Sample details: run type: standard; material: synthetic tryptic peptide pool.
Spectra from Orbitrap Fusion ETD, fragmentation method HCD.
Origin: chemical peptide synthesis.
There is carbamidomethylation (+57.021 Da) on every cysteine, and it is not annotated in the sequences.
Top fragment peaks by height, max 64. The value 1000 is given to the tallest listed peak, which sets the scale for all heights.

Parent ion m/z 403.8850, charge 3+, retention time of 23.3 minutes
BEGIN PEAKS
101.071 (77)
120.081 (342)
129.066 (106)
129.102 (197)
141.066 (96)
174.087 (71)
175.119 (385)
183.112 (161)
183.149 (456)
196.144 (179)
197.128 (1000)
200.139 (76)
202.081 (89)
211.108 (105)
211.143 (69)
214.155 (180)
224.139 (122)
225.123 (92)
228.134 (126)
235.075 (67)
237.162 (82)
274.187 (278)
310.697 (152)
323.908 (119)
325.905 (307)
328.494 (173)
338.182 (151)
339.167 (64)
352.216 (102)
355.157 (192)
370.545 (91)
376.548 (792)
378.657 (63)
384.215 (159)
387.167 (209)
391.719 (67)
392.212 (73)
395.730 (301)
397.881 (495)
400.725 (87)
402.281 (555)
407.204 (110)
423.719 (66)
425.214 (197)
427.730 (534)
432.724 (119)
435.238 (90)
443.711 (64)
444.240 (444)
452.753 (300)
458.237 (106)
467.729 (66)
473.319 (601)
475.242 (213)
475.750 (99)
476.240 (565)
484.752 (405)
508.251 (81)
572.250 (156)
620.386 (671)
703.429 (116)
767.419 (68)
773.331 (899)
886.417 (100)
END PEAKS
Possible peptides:
1. QLNSM[+15.9949]FAKVR, high
Modified residues: oxidation on M5
Elemental formula: C52H88N16O15S
Calculated monoisotopic mass: 1208.6336 Da
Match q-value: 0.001
Measured neutral mass: 1208.633 Da
Residues the ladder does not order: Q1-L2
Explained peaks:
* 620.386 = y5
* 473.319 = y4
* 476.240 = y8-NH3^2+
* 402.281 = y3
* 427.730 = y7^2+
* 397.881 = parent-H2O^3+
* 484.752 = y8^2+
* 175.119 = y1
* 120.081 = imm. F
* 395.730 = y7-CH4SO^2+
* 452.753 = y8-CH4SO^2+
* 274.187 = y2
* 425.214 = b4-H2O
* 214.155 = a2
* 384.215 = y6^2+
* 572.250 = b5-H2O
* 310.697 = y5^2+
* 338.182 = b3-H2O
* 228.134 = internal-LN
* 224.139 = b2-H2O
* 703.429 = y6-CH4SO
* 352.216 = y6-CH4SO^2+
* 475.750 = y8-H2O^2+
* 225.123 = b2-NH3
* 202.081 = internal-NS
* 237.162 = y4^2+
* 101.071 = a1
* 200.139 = internal-AK
* 174.087 = internal-NS-CO
* 767.419 = y6
* 235.075 = internal-SM[+15.9949]
* 339.167 = b3-NH3